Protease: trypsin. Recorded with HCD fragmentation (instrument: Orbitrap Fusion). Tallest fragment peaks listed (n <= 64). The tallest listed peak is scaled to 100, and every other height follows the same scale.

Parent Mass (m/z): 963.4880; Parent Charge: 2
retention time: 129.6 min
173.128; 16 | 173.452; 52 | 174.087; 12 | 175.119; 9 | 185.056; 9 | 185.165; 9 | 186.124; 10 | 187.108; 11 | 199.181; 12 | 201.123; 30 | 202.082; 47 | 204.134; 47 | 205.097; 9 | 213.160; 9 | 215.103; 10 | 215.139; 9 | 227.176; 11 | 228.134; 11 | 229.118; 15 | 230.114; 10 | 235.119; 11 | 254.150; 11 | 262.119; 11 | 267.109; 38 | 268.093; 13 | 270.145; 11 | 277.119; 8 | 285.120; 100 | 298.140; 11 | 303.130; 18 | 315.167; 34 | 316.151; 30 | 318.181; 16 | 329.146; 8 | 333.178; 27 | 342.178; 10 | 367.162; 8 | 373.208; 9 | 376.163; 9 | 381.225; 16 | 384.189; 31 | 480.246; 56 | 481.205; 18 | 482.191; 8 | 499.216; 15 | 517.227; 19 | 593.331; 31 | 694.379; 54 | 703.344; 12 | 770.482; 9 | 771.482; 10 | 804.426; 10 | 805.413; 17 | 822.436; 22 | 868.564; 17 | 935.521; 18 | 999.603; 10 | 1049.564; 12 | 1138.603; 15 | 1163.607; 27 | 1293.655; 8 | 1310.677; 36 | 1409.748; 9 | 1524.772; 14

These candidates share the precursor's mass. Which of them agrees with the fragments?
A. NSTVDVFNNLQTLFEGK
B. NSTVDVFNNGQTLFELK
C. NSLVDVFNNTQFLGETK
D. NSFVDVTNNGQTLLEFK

Answer: A
The matched b and y ions number 15 for A, 9 for B, 4 for C and 4 for D.

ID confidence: 99%
Peak annotations: 173.128 [int. TV-CO], 174.087 [a2], 185.056 [b2-NH3], 186.124 [y2-H2O], 187.108 [y2-NH3], 201.123 [int. TV], 202.082 [b2], 204.134 [y2], 215.103 [int. VD], 215.139 [int. TL], 228.134 [int. NL], 230.114 [int. QT], 262.119 [int. FN], 277.119 [int. FE], 285.120 [b3-H2O], 303.130 [b3], 315.167 [y3-H2O], 316.151 [y3-NH3], 333.178 [y3], 342.178 [int. NNL], 376.163 [int. FNN], 384.189 [b4-H2O], 480.246 [y4], 499.216 [b5-H2O], 517.227 [b5], 593.331 [y5], 694.379 [y6], 804.426 [y7-H2O], 805.413 [y7-NH3], 822.436 [y7], 935.521 [y8], 1049.564 [y9], 1163.607 [y10], 1293.655 [y11-NH3], 1310.677 [y11], 1409.748 [y12], 1524.772 [y13]